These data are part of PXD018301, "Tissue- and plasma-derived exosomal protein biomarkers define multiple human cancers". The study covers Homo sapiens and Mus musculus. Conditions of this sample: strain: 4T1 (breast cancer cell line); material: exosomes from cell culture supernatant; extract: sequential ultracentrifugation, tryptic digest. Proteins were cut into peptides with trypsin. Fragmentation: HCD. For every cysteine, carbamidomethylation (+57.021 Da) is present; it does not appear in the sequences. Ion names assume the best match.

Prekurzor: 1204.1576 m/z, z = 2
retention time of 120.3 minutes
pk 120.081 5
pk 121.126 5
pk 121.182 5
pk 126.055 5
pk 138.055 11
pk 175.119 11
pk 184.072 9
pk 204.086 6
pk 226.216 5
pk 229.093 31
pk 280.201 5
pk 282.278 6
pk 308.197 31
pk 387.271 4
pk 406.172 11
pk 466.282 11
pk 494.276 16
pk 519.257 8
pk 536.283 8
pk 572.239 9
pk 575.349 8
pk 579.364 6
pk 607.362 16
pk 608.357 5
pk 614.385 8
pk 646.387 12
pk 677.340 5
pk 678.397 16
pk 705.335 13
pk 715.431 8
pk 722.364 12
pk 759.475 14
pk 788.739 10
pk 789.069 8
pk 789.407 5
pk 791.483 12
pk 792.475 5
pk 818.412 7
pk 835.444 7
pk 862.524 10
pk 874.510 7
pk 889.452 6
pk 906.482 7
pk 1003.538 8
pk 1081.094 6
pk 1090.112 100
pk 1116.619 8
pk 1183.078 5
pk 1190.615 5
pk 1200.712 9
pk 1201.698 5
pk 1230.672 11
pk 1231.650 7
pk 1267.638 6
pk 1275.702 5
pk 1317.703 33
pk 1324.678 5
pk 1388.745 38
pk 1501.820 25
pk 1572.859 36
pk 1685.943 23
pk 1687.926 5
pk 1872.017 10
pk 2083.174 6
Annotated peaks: -
Peptide matches: unidentified